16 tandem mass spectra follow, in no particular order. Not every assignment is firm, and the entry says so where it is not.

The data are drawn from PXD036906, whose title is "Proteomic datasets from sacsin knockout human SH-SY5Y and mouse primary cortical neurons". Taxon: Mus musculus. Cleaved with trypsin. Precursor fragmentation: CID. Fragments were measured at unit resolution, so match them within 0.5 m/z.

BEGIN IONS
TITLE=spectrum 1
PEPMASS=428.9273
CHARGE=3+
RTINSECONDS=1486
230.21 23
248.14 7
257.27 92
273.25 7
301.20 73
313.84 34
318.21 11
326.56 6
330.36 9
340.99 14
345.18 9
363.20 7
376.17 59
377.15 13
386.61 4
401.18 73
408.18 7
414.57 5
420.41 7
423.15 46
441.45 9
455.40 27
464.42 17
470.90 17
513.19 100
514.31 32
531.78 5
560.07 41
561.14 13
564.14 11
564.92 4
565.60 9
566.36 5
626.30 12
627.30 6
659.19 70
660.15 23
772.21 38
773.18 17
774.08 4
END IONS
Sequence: (+229.16)-DSQVLHK(+229.16) - confident, 99%
Fragment ions:
| m/z | ion |
|---|---|
| 513.19 | y(2) |
| 257.27 | y(2) 2+ |
| 659.19 | b(4) |
| 376.17 | y(1) |
| 423.15 | prec-H2O 3+ |
| 560.07 | b(3) |
| 772.21 | b(5) |
| 514.31 | y(2) iso1 |
| 455.40 | b(6) 2+ |
| 660.15 | b(4) iso1 |
| 773.18 | b(5) iso1 |
| 470.90 | y(6) 2+ |
| 377.15 | y(1) iso1 |
| 561.14 | b(3) iso1 |
| 626.30 | y(3) |
| 345.18 | b(1) |
| 330.36 | b(4) 2+ |
| 363.20 | y(4) 2+ |
| 627.30 | y(3) iso1 |
| 386.61 | b(5) 2+ |

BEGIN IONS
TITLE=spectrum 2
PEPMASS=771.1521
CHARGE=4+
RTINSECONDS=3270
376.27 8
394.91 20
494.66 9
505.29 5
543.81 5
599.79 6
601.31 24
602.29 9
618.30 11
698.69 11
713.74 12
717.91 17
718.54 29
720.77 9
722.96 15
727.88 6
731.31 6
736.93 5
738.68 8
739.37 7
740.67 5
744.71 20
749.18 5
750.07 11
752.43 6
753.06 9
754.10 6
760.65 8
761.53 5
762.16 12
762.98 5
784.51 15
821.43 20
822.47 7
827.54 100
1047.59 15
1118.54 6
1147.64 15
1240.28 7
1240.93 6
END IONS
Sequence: (+229.16)-TGREDSLPPEEAREPSGESPIQNK(+229.16) - probable, 90%
Fragment ions:
| m/z | ion |
|---|---|
| 601.31 | y(3)-NH3 |
| 394.91 | b(5) 2+ |
| 821.43 | y(13) 2+ |
| 1147.64 | y(19) 2+ |
| 1047.59 | y(17) 2+ |
| 784.51 | b(20) 3+ |
| 618.30 | y(3) |
| 720.77 | b(11) 2+ |
| 602.29 | y(3)-NH3 iso1 |
| 494.66 | b(7) 2+ |
| 376.27 | y(1) |
| 731.31 | y(4) |
| 1118.54 | b(19)-H2O 2+ |
| 599.79 | b(14) 3+ |

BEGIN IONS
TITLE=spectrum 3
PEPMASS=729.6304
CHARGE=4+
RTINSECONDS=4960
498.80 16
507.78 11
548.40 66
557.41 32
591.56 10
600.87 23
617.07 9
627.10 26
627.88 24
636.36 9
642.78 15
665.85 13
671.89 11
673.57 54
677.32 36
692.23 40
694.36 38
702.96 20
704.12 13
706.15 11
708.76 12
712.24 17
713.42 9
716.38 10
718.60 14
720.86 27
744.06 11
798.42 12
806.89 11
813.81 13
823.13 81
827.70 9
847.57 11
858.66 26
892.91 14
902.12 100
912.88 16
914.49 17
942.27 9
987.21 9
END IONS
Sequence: (+229.16)-YPSPPVGSVSAPNLPTAEENLEYVR - possible, 60%
Fragment ions:
| m/z | ion |
|---|---|
| 902.12 | y(16) 2+ |
| 823.13 | y(14) 2+ |
| 858.66 | y(15) 2+ |
| 798.42 | b(14) 2+ |

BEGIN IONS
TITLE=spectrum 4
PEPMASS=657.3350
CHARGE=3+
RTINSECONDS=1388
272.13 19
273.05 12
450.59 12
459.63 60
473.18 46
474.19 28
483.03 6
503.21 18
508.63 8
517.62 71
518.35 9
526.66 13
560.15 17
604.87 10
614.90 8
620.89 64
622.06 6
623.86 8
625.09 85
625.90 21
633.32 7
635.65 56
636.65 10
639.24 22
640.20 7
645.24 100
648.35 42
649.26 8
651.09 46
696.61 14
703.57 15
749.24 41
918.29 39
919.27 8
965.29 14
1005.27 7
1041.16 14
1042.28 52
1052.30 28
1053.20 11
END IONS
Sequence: (+229.16)-GSASSGSTTSPTC(+57.02)SPK(+229.16) - probable, 90%
Fragment ions:
| m/z | ion |
|---|---|
| 517.62 | b(10)-H2O 2+ |
| 459.63 | y(6) 2+ |
| 651.09 | prec-H2O 3+ |
| 473.18 | y(2) |
| 749.24 | b(14) 2+ |
| 918.29 | y(6) |
| 1052.30 | b(10) |
| 639.24 | y(10)-NH3 2+ or y(10)-H2O 2+ |
| 503.21 | y(7) 2+ |
| 560.15 | y(3) |
| 696.61 | b(13)-H2O 2+ |
| 965.29 | b(9) |
| 526.66 | b(10) 2+ |
| 1053.20 | b(10) iso1 |
| 919.27 | y(6) iso1 |
| 1005.27 | y(7) |
| 483.03 | b(9) 2+ |

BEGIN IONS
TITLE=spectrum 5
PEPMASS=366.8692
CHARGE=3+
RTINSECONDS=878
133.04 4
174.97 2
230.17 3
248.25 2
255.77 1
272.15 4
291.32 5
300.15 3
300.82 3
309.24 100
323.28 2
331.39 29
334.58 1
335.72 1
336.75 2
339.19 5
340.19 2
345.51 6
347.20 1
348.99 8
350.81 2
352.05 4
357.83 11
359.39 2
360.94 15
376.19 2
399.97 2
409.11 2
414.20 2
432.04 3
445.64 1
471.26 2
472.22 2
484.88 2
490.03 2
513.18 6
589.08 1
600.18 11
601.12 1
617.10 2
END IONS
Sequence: (+229.16)-MEVTHPR - probable, 90%
Fragment ions:
| m/z | ion |
|---|---|
| 345.51 | b(4) 2+ |
| 272.15 | y(2) |
| 336.75 | b(4)-H2O 2+ |

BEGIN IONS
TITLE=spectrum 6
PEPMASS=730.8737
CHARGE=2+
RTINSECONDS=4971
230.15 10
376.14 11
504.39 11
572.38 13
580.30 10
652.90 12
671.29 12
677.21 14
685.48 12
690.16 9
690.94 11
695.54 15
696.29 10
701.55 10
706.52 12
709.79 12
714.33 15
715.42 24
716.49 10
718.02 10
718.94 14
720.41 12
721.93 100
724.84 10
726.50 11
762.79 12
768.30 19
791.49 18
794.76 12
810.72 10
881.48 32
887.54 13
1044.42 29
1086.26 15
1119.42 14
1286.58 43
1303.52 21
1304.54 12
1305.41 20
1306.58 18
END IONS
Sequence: (+229.16)-SSGC(+57.02)FLYLER - confident, 99%
Fragment ions:
| m/z | ion |
|---|---|
| 721.93 | prec-H2O 2+ |
| 1286.58 | b(9) |
| 881.48 | b(6) |
| 1044.42 | b(7) |
| 768.30 | b(5) |
| 376.14 | a(2) |
| 580.30 | y(4) |

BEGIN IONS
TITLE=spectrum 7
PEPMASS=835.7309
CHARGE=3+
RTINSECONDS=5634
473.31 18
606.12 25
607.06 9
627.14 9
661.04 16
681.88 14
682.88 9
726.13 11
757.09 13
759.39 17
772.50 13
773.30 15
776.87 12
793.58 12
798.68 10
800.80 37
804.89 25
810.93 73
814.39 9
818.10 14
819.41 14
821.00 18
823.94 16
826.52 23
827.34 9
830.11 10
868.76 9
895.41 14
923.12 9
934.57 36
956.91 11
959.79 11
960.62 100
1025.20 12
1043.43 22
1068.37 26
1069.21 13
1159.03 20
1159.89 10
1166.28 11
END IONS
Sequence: (+229.16)-NYVPSYDPSSPQTSQSWYLG - possible, 60%
Fragment ions:
| m/z | ion |
|---|---|
| 1068.37 | b(7) |
| 606.12 | b(3) |
| 1159.03 | b(18) 2+ |
| 1166.28 | y(10) |
| 607.06 | b(3) iso1 |

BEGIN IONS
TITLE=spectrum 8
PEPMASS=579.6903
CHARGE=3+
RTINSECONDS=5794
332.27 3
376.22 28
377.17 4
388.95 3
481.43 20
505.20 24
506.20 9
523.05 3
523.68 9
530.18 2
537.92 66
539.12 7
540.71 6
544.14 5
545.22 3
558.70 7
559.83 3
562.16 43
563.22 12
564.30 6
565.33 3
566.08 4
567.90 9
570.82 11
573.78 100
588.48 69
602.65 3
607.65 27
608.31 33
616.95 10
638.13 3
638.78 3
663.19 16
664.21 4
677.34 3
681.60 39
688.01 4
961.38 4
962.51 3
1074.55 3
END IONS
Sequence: (+229.16)-LLSASFLLTGEK(+229.16) - probable, 90%
Fragment ions:
| m/z | ion |
|---|---|
| 573.78 | prec-H2O 3+ |
| 588.48 | b(9) 2+ |
| 537.92 | b(8) 2+ |
| 562.16 | y(3) |
| 681.60 | b(11) 2+ |
| 376.22 | y(1) |
| 607.65 | b(10)-H2O 2+ |
| 505.20 | y(2) |
| 481.43 | b(7) 2+ |
| 663.19 | y(4) |
| 563.22 | y(3) iso1 |
| 616.95 | b(10) 2+ |
| 506.20 | y(2) iso1 |
| 544.14 | y(3)-H2O |
| 377.17 | y(1) iso1 |
| 664.21 | y(4) iso1 |
| 961.38 | b(7) |
| 332.27 | y(4) 2+ |
| 1074.55 | b(8) |

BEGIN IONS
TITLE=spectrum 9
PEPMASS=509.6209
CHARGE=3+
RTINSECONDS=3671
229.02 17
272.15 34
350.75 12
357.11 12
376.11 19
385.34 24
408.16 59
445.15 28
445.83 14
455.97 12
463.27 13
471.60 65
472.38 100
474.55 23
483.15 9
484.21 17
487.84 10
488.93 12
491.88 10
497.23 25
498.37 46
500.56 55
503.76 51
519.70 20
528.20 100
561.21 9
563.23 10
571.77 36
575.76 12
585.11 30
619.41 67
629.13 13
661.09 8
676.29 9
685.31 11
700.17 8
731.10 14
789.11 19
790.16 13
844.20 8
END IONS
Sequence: (+229.16)-AEAQANQISLPR - confident, 99%
Fragment ions:
| m/z | ion |
|---|---|
| 528.20 | b(8) 2+ |
| 472.38 | y(4) |
| 619.41 | b(10)-H2O 2+ |
| 471.60 | b(7) 2+ |
| 408.16 | b(6) 2+ |
| 503.76 | prec-H2O 3+ |
| 571.77 | b(9) 2+ |
| 272.15 | y(2) |
| 385.34 | y(3) |
| 629.13 | b(4) |
| 357.11 | y(6) 2+ |
| 700.17 | b(5) |

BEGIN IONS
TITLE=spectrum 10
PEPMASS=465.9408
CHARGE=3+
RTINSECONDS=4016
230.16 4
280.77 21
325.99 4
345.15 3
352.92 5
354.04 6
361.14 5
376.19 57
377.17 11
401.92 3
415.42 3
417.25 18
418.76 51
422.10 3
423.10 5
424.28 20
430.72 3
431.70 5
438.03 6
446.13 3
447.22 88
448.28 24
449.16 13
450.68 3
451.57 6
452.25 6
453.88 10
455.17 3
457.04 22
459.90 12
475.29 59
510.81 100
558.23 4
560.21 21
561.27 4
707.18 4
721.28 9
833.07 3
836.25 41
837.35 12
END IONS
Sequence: (+229.16)-LGC(+57.02)FEIAK(+229.16) - confident, 99%
Fragment ions:
| m/z | ion |
|---|---|
| 510.81 | b(7) 2+ |
| 447.22 | y(2) |
| 475.29 | b(6) 2+ |
| 376.19 | y(1) |
| 418.76 | y(5) 2+ or b(5) 2+ |
| 836.25 | b(5) or y(5) |
| 448.28 | y(2) iso1 |
| 280.77 | y(3) 2+ or b(3) 2+ |
| 560.21 | b(3) or y(3) |
| 459.90 | prec-H2O 3+ |
| 377.17 | y(1) iso1 |
| 354.04 | b(4) 2+ |
| 707.18 | b(4) |

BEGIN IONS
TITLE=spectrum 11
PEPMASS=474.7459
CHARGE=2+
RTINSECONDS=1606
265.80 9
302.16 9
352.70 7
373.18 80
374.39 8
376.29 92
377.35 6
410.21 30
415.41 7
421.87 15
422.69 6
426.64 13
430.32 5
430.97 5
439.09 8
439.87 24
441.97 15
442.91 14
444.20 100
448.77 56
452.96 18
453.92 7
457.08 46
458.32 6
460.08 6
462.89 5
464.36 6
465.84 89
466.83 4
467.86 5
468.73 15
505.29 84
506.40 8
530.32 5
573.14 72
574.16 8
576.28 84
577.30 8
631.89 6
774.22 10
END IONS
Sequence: (+42.01)-SDGAAEK(+229.16) - confident, 99%
Fragment ions:
| m/z | ion |
|---|---|
| 444.20 | b(5) |
| 376.29 | y(1) |
| 465.84 | prec-H2O 2+ |
| 505.29 | y(2) |
| 576.28 | y(3) |
| 373.18 | b(4) |
| 573.14 | b(6) |
| 410.21 | y(6) 2+ |
| 302.16 | b(3) |
| 574.16 | b(6) iso1 |
| 506.40 | y(2) iso1 |
| 577.30 | y(3) iso1 |
| 352.70 | y(5) 2+ |
| 377.35 | y(1) iso1 |

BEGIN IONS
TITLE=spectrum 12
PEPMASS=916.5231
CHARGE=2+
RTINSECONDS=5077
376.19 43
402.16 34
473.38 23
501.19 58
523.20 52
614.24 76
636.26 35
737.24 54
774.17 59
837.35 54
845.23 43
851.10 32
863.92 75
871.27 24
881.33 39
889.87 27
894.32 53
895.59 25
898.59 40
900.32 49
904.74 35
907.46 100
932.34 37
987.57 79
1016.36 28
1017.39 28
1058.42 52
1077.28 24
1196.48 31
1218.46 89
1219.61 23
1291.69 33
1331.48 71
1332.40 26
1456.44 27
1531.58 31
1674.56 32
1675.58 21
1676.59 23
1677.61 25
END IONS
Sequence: (+229.16)-ATVLC(+57.02)ASYTLFK(+229.16) - confident, 99%
Fragment ions:
| m/z | ion |
|---|---|
| 907.46 | prec-H2O 2+ |
| 1218.46 | y(8) |
| 987.57 | y(6) |
| 614.24 | b(4) |
| 1331.48 | y(9) |
| 774.17 | b(5) |
| 501.19 | b(3) |
| 737.24 | y(4) |
| 1058.42 | y(7) |
| 523.20 | y(2) |
| 900.32 | y(5) |
| 845.23 | b(6) |
| 376.19 | y(1) |
| 932.34 | b(7) |
| 636.26 | y(3) |
| 402.16 | b(2) |
| 1531.58 | y(11) |
| 1196.48 | b(9) |
| 1456.44 | b(11) |
| 1332.40 | y(9) iso1 |
| 1077.28 | b(8)-H2O |
| 473.38 | a(3) |
| 1219.61 | y(8) iso1 |

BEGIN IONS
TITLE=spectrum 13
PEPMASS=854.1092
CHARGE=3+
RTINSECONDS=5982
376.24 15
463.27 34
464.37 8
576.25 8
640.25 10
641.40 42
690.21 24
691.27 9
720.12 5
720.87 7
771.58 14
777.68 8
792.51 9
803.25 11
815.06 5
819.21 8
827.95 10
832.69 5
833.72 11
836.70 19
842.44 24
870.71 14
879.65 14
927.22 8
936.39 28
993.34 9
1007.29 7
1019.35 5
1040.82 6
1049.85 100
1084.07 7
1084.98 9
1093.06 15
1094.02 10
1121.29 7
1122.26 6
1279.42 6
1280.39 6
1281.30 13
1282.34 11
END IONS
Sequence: (+229.16)-YLGTQSGANC(+57.02)PYSEINLSK(+229.16) - confident, 99%
Fragment ions:
| m/z | ion |
|---|---|
| 1049.85 | b(17) 2+ |
| 641.40 | b(10) 2+ |
| 463.27 | y(2) |
| 936.39 | b(7) |
| 690.21 | y(4) or b(11) 2+ |
| 376.24 | y(1) |
| 1093.06 | b(18) 2+ |
| 771.58 | b(12) 2+ |
| 879.65 | b(14) 2+ or b(6) |
| 1281.30 | b(10) |
| 803.25 | y(5) |
| 1282.34 | b(10) iso1 |
| 640.25 | y(9) 2+ |
| 1084.98 | y(18) 2+ |
| 993.34 | b(16) 2+ |
| 792.51 | b(5) |
| 777.68 | y(11) 2+ |
| 464.37 | y(2) iso1 |
| 576.25 | y(3) |
| 720.87 | y(10) 2+ |
| 1084.07 | b(18)-H2O 2+ |
| 1121.29 | b(9) |
| 1007.29 | b(8) |
| 1279.42 | y(9) |
| 1280.39 | y(9) iso1 |
| 1122.26 | b(9) iso1 |
| 815.06 | b(13) 2+ |

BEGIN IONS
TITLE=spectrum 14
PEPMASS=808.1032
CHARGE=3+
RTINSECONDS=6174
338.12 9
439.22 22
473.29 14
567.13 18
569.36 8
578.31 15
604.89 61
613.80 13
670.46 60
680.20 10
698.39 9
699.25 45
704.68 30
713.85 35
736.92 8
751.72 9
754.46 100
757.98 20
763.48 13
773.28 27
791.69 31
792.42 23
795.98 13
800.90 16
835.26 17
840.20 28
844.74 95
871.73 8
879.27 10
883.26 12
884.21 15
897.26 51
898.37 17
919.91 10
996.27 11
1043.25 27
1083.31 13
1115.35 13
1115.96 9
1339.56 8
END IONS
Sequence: (+229.16)-GLGGAVQELTALSVGC(+57.02)IQTYR - probable, 90%
Fragment ions:
| m/z | ion |
|---|---|
| 754.46 | b(14)-H2O 2+ |
| 604.89 | b(11)-H2O 2+ |
| 670.46 | b(12) 2+ |
| 897.26 | y(7) |
| 713.85 | b(13) 2+ |
| 791.69 | b(15) 2+ |
| 704.68 | b(13)-H2O 2+ |
| 840.20 | y(6) |
| 1043.25 | b(19) 2+ |
| 439.22 | y(3) or b(3)-H2O |
| 567.13 | y(4) |
| 898.37 | y(7) iso1 |
| 578.31 | b(10) 2+ |
| 1083.31 | y(9) |
| 763.48 | b(14) 2+ |
| 613.80 | b(11) 2+ |
| 996.27 | y(8) |
| 680.20 | y(5) |
| 879.27 | y(7)-H2O |
| 338.12 | y(2) |
| 871.73 | b(16) 2+ |
| 569.36 | b(10)-H2O 2+ |
| 1339.56 | b(12) |

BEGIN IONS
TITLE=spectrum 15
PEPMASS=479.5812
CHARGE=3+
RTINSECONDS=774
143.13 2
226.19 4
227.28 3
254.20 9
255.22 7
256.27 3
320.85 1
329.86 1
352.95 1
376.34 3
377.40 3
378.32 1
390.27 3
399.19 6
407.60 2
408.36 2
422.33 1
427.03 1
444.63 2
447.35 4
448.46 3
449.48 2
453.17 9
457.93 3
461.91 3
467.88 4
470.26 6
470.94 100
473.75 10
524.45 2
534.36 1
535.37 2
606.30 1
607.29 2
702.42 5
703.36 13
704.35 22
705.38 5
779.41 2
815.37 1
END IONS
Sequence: (+229.16)-QNSVSSNTSQR - possible, 60%
Fragment ions:
| m/z | ion |
|---|---|
| 779.41 | y(7) |

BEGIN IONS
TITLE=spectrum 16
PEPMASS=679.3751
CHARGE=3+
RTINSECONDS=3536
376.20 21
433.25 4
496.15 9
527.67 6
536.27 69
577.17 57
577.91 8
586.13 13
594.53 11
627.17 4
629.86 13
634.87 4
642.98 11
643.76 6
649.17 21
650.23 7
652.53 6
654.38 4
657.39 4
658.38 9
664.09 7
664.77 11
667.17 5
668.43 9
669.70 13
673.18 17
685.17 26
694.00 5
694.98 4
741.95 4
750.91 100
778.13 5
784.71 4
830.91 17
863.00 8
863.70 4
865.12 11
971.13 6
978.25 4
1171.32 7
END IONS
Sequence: (+229.16)-LQESGQVTVSELC(+57.02)K(+229.16) - probable, 90%
Fragment ions:
| m/z | ion |
|---|---|
| 750.91 | b(12) 2+ |
| 536.27 | y(2) |
| 577.17 | b(9)-H2O 2+ |
| 685.17 | b(11)-H2O 2+ |
| 649.17 | y(3) |
| 376.20 | y(1) |
| 673.18 | prec-H2O 3+ |
| 830.91 | b(13) 2+ |
| 586.13 | b(9) 2+ |
| 629.86 | b(10) 2+ |
| 865.12 | y(5) |
| 1171.32 | b(9) |
| 650.23 | y(3) iso1 |
| 527.67 | b(8)-H2O 2+ |
| 778.13 | y(4) |
| 741.95 | b(12)-H2O 2+ |
| 433.25 | y(5) 2+ |